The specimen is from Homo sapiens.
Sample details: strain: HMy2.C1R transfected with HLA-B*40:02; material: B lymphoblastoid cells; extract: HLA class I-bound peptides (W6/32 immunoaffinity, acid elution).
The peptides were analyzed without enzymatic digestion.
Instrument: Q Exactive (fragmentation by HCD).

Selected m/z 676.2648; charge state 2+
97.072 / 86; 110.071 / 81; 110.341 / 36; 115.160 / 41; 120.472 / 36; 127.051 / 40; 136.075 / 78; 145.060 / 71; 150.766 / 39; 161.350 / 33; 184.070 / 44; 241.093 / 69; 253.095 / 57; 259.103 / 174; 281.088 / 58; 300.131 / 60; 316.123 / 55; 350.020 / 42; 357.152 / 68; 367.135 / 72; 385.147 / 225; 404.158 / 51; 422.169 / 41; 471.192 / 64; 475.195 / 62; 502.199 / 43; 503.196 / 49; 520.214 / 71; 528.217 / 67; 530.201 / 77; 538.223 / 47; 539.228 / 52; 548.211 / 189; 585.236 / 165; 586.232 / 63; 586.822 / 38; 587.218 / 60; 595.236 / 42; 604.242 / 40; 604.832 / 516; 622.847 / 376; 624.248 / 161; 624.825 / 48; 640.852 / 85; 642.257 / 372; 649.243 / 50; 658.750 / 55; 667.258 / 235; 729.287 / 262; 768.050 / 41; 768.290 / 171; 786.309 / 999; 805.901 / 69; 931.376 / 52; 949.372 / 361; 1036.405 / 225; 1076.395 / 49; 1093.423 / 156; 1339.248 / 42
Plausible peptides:
#1 GSGGGSYGSGGGGGGHGS: secure
Mods: none
Formula: C51H74N20O24
Share of listed intensity explained: 67%
Backbone bonds with an ion: 13 of 17
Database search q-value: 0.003
Source protein: Keratin, type II cytoskeletal 1 (KRT1, P04264)
Location: 560-577
Protein's organism: Homo sapiens
Residues whose order the peaks leave open: G1-S2, G17-S18
Peak identities: 300.131 y3, 357.152 y4, 471.192 y6, 528.217 y7, 585.236 y8, 642.257 y9, 729.287 y10, 786.309 y11, 949.372 y12, 475.195 y12^2+, 1036.405 y13, 1093.423 y14, 604.242 y16^2+, 145.060 b2, 259.103 b4, 316.123 b5, 595.236 b16^2+, 624.248 y9-18, 768.290 y11-18, 931.376 y12-18, 538.223 y14-18^2+, 127.051 b2-18, 184.070 b3-18, 241.093 b4-18, 385.147 b6-18, 548.211 b7-18, 586.232 b16-18^2+, 667.258 parent-18^2+, 110.071 imm H, 136.075 imm Y